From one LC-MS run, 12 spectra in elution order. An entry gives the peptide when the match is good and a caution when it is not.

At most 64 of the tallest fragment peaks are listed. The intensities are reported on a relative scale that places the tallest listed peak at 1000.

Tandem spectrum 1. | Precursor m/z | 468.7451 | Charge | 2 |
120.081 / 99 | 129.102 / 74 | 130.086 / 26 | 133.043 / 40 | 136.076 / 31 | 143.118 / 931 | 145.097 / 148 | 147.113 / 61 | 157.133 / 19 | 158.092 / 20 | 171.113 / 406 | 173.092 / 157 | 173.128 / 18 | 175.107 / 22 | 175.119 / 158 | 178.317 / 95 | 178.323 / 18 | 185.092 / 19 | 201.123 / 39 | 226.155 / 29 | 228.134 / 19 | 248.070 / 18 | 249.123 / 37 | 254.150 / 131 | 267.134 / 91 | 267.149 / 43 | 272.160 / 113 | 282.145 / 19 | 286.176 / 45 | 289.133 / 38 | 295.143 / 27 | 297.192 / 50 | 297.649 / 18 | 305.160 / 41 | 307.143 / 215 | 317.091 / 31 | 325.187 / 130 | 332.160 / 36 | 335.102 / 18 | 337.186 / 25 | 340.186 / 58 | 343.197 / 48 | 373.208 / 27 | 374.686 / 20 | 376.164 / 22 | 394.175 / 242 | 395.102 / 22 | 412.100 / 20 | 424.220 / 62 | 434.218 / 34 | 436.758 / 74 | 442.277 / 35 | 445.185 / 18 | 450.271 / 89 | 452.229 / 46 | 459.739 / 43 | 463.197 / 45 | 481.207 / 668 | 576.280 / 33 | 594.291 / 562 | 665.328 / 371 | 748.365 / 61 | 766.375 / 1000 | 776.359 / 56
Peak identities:
mz,ion
147.113,y1
307.143,y2
394.175,y3
481.207,y4
594.291,y5
297.649,y5^2+
665.328,y6
766.375,y7
171.113,b2
272.160,b3
343.197,b4
129.102,y1-H2O
130.086,y1-NH3
376.164,y3-H2O
463.197,y4-H2O
576.280,y5-H2O
289.133,y5-NH3^2+
748.365,y7-H2O
374.686,y7-H2O^2+
424.220,y8-H2O^2+
254.150,b3-H2O
325.187,b4-H2O
143.118,a2
459.739,parent-H2O^2+
145.097,TA-CO internal
173.092,TA internal
173.128,VT-CO internal
201.123,VT internal
248.070,SC[Carbamidomethyl] internal
286.176,TAI internal
317.091,SSC[Carbamidomethyl]-H2O internal
335.102,SSC[Carbamidomethyl] internal
373.208,TAIS internal
133.043,Imm-C(cam)
Call: AVTAISSC[Carbamidomethyl]K [0.99]
Theoretical neutral mass: 935.4746 Da
Share of listed intensity explained: 81%
Order not shown by the fragments: A1-V2

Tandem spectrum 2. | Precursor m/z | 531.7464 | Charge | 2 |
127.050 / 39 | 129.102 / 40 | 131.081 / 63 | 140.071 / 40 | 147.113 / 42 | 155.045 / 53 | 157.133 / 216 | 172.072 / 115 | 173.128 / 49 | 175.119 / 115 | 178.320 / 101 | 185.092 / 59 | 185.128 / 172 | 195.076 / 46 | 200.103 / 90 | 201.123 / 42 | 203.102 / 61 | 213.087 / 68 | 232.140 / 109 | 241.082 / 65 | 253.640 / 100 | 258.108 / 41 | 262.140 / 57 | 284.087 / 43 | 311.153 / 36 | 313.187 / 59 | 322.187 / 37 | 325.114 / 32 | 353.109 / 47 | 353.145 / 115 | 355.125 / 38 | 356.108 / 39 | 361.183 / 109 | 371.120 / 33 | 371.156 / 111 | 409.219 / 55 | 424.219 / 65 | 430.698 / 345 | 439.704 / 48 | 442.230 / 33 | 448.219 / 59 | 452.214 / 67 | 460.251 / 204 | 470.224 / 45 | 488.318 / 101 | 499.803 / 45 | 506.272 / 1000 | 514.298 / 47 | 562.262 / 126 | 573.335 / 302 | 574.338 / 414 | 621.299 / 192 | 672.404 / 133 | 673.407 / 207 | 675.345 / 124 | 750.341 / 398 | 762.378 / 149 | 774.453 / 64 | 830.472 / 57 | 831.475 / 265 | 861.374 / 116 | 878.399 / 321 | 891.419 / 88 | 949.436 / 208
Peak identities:
mz,ion
147.113,y1
262.140,y2
448.219,y3
562.262,y4
675.345,y5
762.378,y6
891.419,y7
172.072,b2
129.102,y1-H2O
155.045,b2-NH3
284.087,b3-NH3
371.120,b4-NH3
Call: GNESINWDK [0.90]
Theoretical neutral mass: 1061.4778 Da
Share of listed intensity explained: 12%
Order not shown by the fragments: G1-N2
Likely co-fragmented peptide: LAQEDPSFR (2+), giving y1 175.119, b2 185.128, b3 313.187, y2 322.187, y3 409.219, b4 442.230, y4 506.272, y5 621.299, y6 750.341, y7 878.399, y8 949.436

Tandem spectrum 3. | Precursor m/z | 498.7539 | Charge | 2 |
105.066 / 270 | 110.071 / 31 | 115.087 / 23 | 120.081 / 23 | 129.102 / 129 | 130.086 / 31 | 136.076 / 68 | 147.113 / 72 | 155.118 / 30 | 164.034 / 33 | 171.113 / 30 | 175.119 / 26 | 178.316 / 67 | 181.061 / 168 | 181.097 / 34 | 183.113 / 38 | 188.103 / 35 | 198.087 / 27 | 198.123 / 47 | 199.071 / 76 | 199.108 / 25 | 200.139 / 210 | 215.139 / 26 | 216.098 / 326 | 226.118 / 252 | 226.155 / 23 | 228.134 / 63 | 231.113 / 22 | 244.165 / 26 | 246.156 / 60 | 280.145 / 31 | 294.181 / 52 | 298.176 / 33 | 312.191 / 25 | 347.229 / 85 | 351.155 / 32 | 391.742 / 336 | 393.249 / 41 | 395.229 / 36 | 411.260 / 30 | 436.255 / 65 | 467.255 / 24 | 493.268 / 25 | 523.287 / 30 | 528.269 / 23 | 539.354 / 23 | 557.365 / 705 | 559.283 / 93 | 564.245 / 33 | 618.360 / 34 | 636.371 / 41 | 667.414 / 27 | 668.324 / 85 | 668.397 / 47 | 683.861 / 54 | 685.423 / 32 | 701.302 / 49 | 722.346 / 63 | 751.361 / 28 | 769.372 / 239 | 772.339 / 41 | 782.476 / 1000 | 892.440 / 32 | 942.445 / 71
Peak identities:
mz,ion
147.113,y1
294.181,y2
395.229,y3
668.324,y6
769.372,y7
228.134,b2
129.102,y1-H2O
130.086,y1-NH3
751.361,y7-H2O
200.139,a2
120.081,Imm-F
Call: NLTGTDTFK [0.90]
Theoretical neutral mass: 995.4924 Da
Share of listed intensity explained: 17%
Order not shown by the fragments: N1-L2, G4-D6
Likely co-fragmented peptide: KPTLLGLAHEC[Carbamidomethyl]QK (3+), giving b2 226.155, y4 564.245, y5 701.302, y6 772.339, y8 942.445

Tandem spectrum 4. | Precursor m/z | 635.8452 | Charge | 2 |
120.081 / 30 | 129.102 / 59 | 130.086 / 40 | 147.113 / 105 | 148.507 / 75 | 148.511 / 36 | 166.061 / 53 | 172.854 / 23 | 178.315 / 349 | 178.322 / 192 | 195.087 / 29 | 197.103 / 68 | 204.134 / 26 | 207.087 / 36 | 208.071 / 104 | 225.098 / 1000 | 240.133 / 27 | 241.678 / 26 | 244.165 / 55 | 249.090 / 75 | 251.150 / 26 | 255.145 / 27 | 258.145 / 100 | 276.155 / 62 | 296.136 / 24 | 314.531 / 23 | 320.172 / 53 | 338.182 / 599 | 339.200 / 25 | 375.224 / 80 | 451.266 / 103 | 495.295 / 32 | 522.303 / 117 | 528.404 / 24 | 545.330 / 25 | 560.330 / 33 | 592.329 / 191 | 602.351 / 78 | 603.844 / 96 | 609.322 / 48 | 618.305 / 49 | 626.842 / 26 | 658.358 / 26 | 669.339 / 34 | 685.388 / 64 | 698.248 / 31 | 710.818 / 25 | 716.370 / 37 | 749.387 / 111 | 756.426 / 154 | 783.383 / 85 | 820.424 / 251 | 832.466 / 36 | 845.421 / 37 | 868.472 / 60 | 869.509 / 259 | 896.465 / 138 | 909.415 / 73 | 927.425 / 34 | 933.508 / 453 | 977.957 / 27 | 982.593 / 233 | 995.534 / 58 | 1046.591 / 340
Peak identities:
mz,ion
147.113,y1
276.155,y2
375.224,y3
545.330,y5
602.351,y6
749.387,y7
820.424,y8
933.508,y9
1046.591,y10
592.329,y11^2+
225.098,b2
338.182,b3
451.266,b4
522.303,b5
669.339,b6
783.383,b8
896.465,b9
995.534,b10
129.102,y1-H2O
130.086,y1-NH3
258.145,y2-H2O
685.388,y7-CH4SO
756.426,y8-CH4SO
869.509,y9-CH4SO
982.593,y10-CH4SO
560.330,y11-CH4SO^2+
207.087,b2-H2O
320.172,b3-H2O
832.466,b9-CH4SO
197.103,a2
868.472,a9
603.844,parent-CH4SO^2+
626.842,parent-H2O^2+
251.150,HL internal
Call: SHLLAM[Oxidation]GGLVEK [0.99]
Theoretical neutral mass: 1269.6751 Da
Share of listed intensity explained: 76%
Order not shown by the fragments: none

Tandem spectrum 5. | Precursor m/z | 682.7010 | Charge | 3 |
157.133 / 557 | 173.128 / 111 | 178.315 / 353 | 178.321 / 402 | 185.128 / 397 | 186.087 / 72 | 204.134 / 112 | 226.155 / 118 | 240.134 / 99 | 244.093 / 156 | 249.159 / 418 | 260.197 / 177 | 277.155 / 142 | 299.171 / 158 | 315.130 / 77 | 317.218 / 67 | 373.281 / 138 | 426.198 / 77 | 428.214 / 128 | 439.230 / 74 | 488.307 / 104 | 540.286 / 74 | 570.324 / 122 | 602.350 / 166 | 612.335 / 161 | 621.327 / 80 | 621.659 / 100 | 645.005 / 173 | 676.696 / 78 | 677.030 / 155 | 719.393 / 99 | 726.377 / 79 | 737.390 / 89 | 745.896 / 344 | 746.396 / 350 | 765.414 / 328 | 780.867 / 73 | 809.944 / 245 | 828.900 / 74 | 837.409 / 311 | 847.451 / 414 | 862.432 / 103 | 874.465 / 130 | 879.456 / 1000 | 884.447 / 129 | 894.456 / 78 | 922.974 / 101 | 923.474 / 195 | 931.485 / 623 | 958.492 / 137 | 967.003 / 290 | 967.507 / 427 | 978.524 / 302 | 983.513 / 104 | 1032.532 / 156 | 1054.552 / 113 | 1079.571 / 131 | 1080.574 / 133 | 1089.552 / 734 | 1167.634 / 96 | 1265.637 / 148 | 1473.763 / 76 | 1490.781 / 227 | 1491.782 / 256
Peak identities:
mz,ion
260.197,y2
373.281,y3
488.307,y4
602.350,y5
765.414,y6
879.456,y7
978.524,y8
1079.571,y9
540.286,y9^2+
1265.637,y11
1490.781,y13
745.896,y13^2+
809.944,y14^2+
874.465,y15^2+
931.485,y16^2+
621.327,y16^3+
967.003,y17^2+
645.005,y17^3+
185.128,b2
299.171,b3
428.214,b4
1167.634,b11
837.409,b15^2+
862.432,y7-NH3
1473.763,y13-NH3
922.974,y16-NH3^2+
958.492,y17-NH3^2+
828.900,b15-NH3^2+
157.133,a2
676.696,parent-H2O^3+
677.030,parent-NH3^3+
186.087,AN internal
226.155,KP internal
244.093,NE internal
315.130,ANE internal
612.335,PKGETV internal
621.659,y16^3+ isotope
746.396,y13^2+ isotope
923.474,y16-NH3^2+ isotope
967.507,y17^2+ isotope
1080.574,y9 isotope
1491.782,y13 isotope
Call: LANEKPKGETVNYNDLLK [0.99]
Theoretical neutral mass: 2045.0793 Da
Share of listed intensity explained: 69%
Order not shown by the fragments: P6-K7, G8-E9, L17-K18

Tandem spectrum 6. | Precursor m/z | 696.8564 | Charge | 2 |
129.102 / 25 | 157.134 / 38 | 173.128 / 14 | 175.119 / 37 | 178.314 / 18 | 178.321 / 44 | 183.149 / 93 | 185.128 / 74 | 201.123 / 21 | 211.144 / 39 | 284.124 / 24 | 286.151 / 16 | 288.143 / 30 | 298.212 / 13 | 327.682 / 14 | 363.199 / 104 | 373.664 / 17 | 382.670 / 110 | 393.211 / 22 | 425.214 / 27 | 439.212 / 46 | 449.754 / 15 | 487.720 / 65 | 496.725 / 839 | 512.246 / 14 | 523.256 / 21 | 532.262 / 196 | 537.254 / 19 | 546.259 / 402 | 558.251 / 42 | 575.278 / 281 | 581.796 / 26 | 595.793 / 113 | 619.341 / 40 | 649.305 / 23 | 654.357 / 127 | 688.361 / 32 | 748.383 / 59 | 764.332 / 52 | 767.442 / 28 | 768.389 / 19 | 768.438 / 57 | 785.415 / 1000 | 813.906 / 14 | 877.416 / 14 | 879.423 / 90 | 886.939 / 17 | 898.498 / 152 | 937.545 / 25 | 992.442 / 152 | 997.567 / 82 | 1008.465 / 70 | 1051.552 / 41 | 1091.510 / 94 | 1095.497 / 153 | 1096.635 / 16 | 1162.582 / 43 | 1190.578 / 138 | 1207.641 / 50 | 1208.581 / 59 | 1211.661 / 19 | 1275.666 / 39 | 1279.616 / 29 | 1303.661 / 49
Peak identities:
mz,ion
175.119,y1
619.341,y5
748.383,y6
879.423,y7
1008.465,y8
1095.497,y9
1208.581,y10
1279.616,y11
185.128,b2
298.212,b3
286.151,y2-H2O
1190.578,y10-H2O
595.793,y10-H2O^2+
157.134,a2
Call: IALSEMETTIER [0.99]
Theoretical neutral mass: 1391.6966 Da
Share of listed intensity explained: 16%
Order not shown by the fragments: T8-E11
Likely co-fragmented peptide: ERPEHDIDVVIPIPDTSR (3+), giving y3 363.199, b4 512.246, y5 575.278, b5 649.305, y6 688.361, b6 764.332, y7 785.415, b7 877.416, y8 898.498, b8 992.442, y9 997.567, b9 1091.510, y10 1096.635, y11 1211.661, b11 1303.661

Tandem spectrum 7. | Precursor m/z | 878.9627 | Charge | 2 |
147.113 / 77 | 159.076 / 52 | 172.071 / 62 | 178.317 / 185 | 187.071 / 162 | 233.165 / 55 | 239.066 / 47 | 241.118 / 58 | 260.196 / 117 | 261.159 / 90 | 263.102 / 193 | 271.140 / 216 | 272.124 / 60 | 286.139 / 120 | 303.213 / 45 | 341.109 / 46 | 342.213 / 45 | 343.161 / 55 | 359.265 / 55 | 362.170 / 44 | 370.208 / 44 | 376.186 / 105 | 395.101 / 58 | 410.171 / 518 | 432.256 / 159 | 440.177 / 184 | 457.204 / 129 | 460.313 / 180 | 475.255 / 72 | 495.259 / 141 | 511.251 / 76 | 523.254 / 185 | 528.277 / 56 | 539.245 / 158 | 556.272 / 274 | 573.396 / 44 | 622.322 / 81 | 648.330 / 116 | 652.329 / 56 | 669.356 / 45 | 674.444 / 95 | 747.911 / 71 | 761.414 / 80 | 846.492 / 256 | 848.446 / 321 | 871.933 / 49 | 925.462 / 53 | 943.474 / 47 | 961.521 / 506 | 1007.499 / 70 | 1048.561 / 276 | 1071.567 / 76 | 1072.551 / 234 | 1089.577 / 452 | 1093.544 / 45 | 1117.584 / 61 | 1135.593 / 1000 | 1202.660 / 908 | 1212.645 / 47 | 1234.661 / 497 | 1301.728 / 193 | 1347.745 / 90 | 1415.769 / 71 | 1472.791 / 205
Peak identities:
mz,ion
147.113,y1
303.213,y2
432.256,y3
648.330,y5
761.414,y6
848.446,y7
961.521,y8
1048.561,y9
1135.593,y10
1234.661,y11
1347.745,y12
747.911,y13^2+
263.102,b2
410.171,b3
523.254,b4
622.322,b5
1117.584,y10-H2O
495.259,a4
233.165,FL-CO internal
261.159,FL internal
376.186,DFL internal
475.255,DFLV internal
Call: FDFLVSSLSITDERK [0.99]
Theoretical neutral mass: 1755.9043 Da
Share of listed intensity explained: 47%
Order not shown by the fragments: F1-D2, T11-D12
Likely co-fragmented peptide: DAVGNVLQDGDTITVIK (2+), giving b2 187.071, y2 260.196, b3 286.139, b4 343.161, y3 359.265, b5 457.204, y4 460.313, b6 556.272, y5 573.396, b7 669.356, y6 674.444, y8 846.492, y10 1089.577, y11 1202.660, y12 1301.728, y13 1415.769, y14 1472.791

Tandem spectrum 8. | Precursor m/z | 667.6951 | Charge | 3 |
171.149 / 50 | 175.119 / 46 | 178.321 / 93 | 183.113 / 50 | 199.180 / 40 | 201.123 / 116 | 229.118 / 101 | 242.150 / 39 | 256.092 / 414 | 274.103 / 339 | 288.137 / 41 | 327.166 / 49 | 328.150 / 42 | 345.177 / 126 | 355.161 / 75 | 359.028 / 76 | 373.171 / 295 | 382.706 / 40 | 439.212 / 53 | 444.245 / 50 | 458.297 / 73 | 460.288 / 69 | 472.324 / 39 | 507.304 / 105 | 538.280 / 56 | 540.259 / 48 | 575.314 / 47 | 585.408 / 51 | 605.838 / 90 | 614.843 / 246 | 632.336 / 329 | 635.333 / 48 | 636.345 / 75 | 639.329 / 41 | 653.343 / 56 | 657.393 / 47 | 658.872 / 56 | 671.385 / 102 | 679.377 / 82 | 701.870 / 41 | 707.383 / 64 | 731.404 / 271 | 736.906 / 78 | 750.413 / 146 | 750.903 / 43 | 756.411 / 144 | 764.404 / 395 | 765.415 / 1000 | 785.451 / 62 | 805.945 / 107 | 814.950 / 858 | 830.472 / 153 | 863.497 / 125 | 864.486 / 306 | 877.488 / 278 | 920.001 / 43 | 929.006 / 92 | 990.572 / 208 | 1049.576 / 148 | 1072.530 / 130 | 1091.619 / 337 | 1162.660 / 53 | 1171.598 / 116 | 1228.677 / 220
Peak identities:
mz,ion
507.304,y4
636.345,y5
707.383,y6
764.404,y7
382.706,y7^2+
877.488,y8
990.572,y9
1091.619,y10
1228.677,y11
614.843,y11^2+
671.385,y12^2+
736.906,y13^2+
765.415,y14^2+
814.950,y15^2+
864.486,y16^2+
929.006,y17^2+
274.103,b3
373.171,b4
605.838,y11-H2O^2+
756.411,y14-H2O^2+
805.945,y15-H2O^2+
920.001,y17-H2O^2+
256.092,b3-H2O
355.161,b4-H2O
345.177,a4
201.123,EV-CO internal
229.118,EV internal
242.150,LGA internal
288.137,VGM internal
439.212,GMIH internal
Call: GSEVVGMIHTLLGAEGFRK [0.45]; else GSEVVGMLHTLLGAEGFRK [0.45]

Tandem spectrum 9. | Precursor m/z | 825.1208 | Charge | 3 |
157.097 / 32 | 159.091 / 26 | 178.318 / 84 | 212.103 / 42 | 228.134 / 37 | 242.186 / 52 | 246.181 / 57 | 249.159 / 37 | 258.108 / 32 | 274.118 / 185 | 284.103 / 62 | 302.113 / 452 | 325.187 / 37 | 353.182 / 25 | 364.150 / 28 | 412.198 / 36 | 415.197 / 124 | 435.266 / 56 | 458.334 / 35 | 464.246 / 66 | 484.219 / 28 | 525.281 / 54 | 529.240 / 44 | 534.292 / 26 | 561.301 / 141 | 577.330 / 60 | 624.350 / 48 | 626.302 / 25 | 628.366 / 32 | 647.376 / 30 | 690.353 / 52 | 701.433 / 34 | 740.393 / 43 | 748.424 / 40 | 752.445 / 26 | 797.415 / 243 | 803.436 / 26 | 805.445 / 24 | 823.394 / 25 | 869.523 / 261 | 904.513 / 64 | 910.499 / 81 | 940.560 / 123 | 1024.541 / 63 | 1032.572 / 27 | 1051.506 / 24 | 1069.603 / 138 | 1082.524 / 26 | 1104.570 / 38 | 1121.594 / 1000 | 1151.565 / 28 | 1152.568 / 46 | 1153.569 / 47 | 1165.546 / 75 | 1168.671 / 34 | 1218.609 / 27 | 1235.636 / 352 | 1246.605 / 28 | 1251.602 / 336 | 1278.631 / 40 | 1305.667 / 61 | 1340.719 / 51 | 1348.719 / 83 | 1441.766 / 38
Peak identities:
mz,ion
246.181,y2
458.334,y4
701.433,y6
869.523,y8
435.266,y8^2+
940.560,y9
1069.603,y10
1168.671,y11
1340.719,y13
1441.766,y14
534.292,b4
647.376,b5
748.424,b6
805.445,b7
904.513,b8
1032.572,b9
1305.667,b12
249.159,a2
412.198,PAGW internal
525.281,PAGWI internal
624.350,PAGWIV internal
159.091,Imm-W
Call: LYKELTGVQTGDVEAPAGWIVKV [0.99]
Theoretical neutral mass: 2472.3264 Da
Share of listed intensity explained: 23%
Order not shown by the fragments: L1-E4, G11-D12, P16-A17, G18-W19, I20-V21, K22-V23
Likely co-fragmented peptide: DWLNPNLGYITTSR (2+), giving b2 302.113, b3 415.197, y4 464.246, b4 529.240, y5 577.330, y6 740.393, y7 797.415, y8 910.499, y9 1024.541, y10 1121.594, y11 1235.636, y12 1348.719

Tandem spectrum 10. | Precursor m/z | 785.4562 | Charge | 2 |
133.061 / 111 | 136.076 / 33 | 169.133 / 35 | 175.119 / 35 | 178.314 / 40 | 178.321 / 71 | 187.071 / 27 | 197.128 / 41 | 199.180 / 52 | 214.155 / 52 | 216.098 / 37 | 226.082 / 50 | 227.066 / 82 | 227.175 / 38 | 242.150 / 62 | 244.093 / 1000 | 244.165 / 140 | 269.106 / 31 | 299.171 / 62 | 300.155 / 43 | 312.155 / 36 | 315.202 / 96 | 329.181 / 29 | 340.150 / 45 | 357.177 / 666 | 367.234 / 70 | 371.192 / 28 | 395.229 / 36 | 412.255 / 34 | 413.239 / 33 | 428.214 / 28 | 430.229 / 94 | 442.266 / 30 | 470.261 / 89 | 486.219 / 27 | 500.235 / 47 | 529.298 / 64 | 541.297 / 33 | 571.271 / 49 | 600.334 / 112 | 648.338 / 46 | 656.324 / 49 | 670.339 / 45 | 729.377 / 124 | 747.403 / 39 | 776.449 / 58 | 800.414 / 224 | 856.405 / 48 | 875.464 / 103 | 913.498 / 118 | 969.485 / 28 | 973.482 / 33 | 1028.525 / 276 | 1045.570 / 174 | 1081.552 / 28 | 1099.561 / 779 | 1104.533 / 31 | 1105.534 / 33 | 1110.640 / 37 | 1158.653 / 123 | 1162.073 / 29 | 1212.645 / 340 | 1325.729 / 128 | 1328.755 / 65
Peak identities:
mz,ion
648.338,y6
747.403,y7
875.464,y9
1045.570,y11
1158.653,y12
1328.755,y14
242.150,b2
299.171,b3
412.255,b4
1110.640,b12
442.266,y4-H2O
395.229,b4-NH3
214.155,a2
776.449,parent-H2O^2+
Call: QLGILGLGAVGMEIAK [0.98]
Theoretical neutral mass: 1568.8960 Da
Share of listed intensity explained: 14%
Order not shown by the fragments: Q1-L2, G6-L7, G8-A9, G11-M12, E13-K16
Likely co-fragmented peptide: DQLIADLAEAVDAPK (2+), giving b2 244.093, y2 244.165, y3 315.202, b3 357.177, y4 430.229, b4 470.261, y5 529.298, b5 541.297, y6 600.334, b6 656.324, y7 729.377, y8 800.414, y9 913.498, b9 969.485, y10 1028.525, y11 1099.561, y12 1212.645, y13 1325.729

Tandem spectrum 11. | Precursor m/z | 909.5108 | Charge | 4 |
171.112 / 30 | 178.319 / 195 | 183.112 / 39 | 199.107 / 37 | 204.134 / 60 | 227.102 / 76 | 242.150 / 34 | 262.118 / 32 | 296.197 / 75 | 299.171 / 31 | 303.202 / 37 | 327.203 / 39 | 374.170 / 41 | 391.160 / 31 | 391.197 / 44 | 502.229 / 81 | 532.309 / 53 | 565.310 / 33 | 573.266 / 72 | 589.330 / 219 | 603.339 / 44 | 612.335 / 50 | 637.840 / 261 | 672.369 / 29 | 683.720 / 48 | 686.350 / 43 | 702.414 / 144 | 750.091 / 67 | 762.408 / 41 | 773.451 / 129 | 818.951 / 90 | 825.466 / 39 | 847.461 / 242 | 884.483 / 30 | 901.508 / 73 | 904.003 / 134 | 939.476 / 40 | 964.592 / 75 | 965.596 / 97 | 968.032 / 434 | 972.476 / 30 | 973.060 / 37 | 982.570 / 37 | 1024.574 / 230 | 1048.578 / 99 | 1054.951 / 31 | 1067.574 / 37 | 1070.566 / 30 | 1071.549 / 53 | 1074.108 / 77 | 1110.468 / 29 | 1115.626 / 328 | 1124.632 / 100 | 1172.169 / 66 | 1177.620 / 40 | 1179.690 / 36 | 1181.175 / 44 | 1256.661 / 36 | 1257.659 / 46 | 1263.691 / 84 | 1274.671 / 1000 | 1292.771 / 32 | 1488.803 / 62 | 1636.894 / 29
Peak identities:
mz,ion
204.134,y2
303.202,y3
532.309,y5
589.330,y6
702.414,y7
773.451,y8
901.508,y9
1048.578,y10
1177.620,y11
1274.671,y12
637.840,y12^2+
1488.803,y14
171.112,b2
612.335,b6
939.476,b9
1067.574,b10
1263.691,b12
762.408,b14^2+
1636.894,b15
818.951,b15^2+
847.461,b16^2+
565.310,b16^3+
904.003,b17^2+
968.032,b18^2+
1024.574,b19^2+
1074.108,b20^2+
1124.632,b21^2+
750.091,b21^3+
1181.175,b22^2+
884.483,y9-NH3
1256.661,y12-H2O
672.369,b13-NH3^2+
1115.626,b21-H2O^2+
1172.169,b22-H2O^2+
199.107,PT internal
227.102,PE internal
242.150,IQ internal
299.171,GIQ internal
327.203,PTK internal
374.170,PEF internal
502.229,PEFQ internal
573.266,PEFQA internal
686.350,PEFQAI internal
1257.659,y12-H2O isotope
Call: VADPTKPTEKPVPYIGIQLVTIPEFQAIGTQVGK [0.99]
Theoretical neutral mass: 3634.0022 Da
Share of listed intensity explained: 83%
Order not shown by the fragments: V1-A2, D3-K6, P7-E9, P11-V12, P13-Y14, T30-Q31, G33-K34

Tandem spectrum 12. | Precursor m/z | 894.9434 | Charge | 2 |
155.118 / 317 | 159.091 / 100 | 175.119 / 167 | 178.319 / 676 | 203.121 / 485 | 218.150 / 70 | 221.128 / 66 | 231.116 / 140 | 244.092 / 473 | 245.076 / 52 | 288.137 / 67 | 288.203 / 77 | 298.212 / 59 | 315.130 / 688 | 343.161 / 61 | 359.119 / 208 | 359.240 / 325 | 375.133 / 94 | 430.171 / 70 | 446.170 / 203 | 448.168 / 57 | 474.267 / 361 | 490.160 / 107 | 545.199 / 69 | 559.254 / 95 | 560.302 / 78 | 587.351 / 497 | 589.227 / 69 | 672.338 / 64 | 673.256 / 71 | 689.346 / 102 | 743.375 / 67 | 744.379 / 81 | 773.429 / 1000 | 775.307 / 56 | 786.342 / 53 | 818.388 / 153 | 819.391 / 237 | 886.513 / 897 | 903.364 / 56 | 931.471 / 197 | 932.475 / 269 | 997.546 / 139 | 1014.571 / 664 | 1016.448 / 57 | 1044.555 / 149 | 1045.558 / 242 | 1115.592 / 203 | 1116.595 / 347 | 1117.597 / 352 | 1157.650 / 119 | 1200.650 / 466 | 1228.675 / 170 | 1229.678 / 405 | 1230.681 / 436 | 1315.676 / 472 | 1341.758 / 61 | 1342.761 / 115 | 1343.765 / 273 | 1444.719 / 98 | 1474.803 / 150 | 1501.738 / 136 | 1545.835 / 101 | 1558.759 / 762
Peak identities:
mz,ion
175.119,y1
288.203,y2
359.240,y3
474.267,y4
587.351,y5
773.429,y6
886.513,y7
1014.571,y8
1200.650,y9
1315.676,y10
1444.719,y11
1501.738,y12
1558.759,y13
231.116,b2
288.137,b3
589.227,b6
775.307,b7
903.364,b8
1016.448,b9
997.546,y8-NH3
203.121,a2
245.076,ED internal
359.119,GGED internal
375.133,MGGE internal
430.171,DWQ internal
159.091,Imm-W
Call: VMGGEDWQLWIDALR [0.99]
Theoretical neutral mass: 1787.8665 Da
Share of listed intensity explained: 50%
Order not shown by the fragments: V1-M2
Likely co-fragmented peptide: DQAMILALLEENDLAK (2+), giving y2 218.150, b2 244.092, b3 315.130, b4 446.170, b5 559.254, y5 560.302, b6 672.338, y6 689.346, b7 743.375, y7 818.388, y8 931.471, y9 1044.555, y10 1115.592, y11 1228.675, y12 1341.758

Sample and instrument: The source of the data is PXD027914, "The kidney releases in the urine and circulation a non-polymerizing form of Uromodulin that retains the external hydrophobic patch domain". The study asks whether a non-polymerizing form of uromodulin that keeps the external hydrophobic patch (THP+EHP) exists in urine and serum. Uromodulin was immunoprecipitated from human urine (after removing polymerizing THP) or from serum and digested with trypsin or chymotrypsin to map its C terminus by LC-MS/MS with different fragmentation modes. Experimental condition: organism: Homo sapiens; method: Orbitrap Fusion Lumos, trypsin digest, EThcD. Proteolytic enzyme: trypsin. MS/MS fragmentation: HCD.